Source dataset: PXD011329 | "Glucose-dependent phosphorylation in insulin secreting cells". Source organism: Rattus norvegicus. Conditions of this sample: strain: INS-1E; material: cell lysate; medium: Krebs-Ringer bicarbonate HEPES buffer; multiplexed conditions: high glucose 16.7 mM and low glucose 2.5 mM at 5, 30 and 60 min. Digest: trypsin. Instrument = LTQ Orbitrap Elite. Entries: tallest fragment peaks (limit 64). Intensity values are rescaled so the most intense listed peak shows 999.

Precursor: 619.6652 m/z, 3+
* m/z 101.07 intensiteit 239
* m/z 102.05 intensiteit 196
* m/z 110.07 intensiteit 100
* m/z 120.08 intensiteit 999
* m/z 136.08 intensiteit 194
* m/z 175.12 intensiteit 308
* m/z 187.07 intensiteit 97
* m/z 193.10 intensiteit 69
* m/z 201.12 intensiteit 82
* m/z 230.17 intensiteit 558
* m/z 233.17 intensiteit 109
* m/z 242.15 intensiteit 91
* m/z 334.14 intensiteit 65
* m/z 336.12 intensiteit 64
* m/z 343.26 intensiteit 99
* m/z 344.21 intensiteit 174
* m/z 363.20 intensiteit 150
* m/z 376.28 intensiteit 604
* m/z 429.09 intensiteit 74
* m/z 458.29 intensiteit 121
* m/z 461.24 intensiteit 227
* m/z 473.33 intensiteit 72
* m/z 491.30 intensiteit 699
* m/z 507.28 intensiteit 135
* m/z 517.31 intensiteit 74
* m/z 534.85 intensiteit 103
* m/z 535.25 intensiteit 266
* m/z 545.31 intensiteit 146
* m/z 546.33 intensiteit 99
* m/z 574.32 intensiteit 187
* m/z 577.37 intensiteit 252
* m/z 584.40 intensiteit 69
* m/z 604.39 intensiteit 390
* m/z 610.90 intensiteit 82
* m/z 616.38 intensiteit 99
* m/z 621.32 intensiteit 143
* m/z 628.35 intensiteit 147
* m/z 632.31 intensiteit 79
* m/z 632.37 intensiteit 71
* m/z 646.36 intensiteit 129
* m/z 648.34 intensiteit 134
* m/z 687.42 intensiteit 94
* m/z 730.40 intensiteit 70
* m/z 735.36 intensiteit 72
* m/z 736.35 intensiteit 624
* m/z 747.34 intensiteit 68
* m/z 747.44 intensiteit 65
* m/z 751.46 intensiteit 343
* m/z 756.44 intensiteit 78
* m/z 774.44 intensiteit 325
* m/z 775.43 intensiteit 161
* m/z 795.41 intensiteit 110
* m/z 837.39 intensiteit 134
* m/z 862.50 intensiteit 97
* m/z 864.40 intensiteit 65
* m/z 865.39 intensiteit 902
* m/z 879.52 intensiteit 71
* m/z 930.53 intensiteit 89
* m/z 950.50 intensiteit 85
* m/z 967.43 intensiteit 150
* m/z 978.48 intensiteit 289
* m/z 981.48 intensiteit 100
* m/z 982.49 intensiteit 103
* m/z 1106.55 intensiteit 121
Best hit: (tmt)-NYNDELQFLDK(tmt)
Posterior probability: 0.99
PTMs: a TMT 6/10/11-plex tag on the N-terminus and a TMT 6/10/11-plex tag on K11; Calculated mass: 1855.9722 Da; Precursor error: +0.9 ppm; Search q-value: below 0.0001; Protein: RNA-splicing ligase RtcB homolog (Rtcb, Q6AYT3); Position in protein: 4-14; Organism: Rattus norvegicus; Observed mass: 1855.974 Da
Ions assigned: 101.07 [Q immonium], 102.05 [E immonium], 120.08 [F immonium], 136.08 [Y immonium], 230.17 [intact tag], 242.15 [internal-LQ], 344.21 [b1], 376.28 [y1], 491.30 [y2], 507.28 [b2], 604.39 [y3], 621.32 [b3], 736.35 [b4], 751.46 [y4], 837.39 [a5], 865.39 [b5], 978.48 [b6]